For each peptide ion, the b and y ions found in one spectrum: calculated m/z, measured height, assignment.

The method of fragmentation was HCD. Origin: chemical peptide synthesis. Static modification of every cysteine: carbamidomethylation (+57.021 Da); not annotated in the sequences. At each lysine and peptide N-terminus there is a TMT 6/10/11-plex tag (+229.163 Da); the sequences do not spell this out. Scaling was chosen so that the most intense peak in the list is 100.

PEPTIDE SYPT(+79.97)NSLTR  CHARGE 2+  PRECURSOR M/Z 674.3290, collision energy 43
175.119|83 (y1)
276.167|16 (y2)
317.202|100 (b1)
389.251|9 (y3)
476.283|12 (y4)
480.266|91 (b2)
590.326|16 (y5)

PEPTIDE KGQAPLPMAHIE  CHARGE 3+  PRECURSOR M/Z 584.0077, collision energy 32
148.060|5 (y1)
261.145|8 (y2)
294.218|2 (b1^2)
386.758|6 (b3^2)
398.203|9 (y3)
422.276|12 (b4^2)
469.241|2 (y4)
470.803|4 (b5^2)
527.345|67 (b6^2)
575.871|5 (b7^2)
641.391|56 (b8^2)
676.910|100 (b9^2)
697.334|2 (y6)
745.439|5 (b10^2)
772.508|1 (b3)
843.545|3 (b4)
907.471|1 (y8)
1053.682|5 (b6)

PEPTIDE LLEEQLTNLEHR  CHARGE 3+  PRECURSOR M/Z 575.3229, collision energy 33
156.593|3 (y2^2)
175.119|33 (y1)
277.656|6 (y4^2)
312.178|32 (y2)
334.677|12 (y5^2)
343.254|20 (b1)
385.201|24 (y6^2)
441.220|42 (y3)
441.743|10 (y7^2)
456.338|52 (b2)
505.773|4 (y8^2)
585.381|97 (b3)
668.347|74 (y5)
691.357|2 (y11^2)
714.424|73 (b4)
769.395|100 (y6)
842.482|93 (b5)
882.479|33 (y7)
955.566|12 (b6)
1010.538|2 (y8)
1056.614|2 (b7)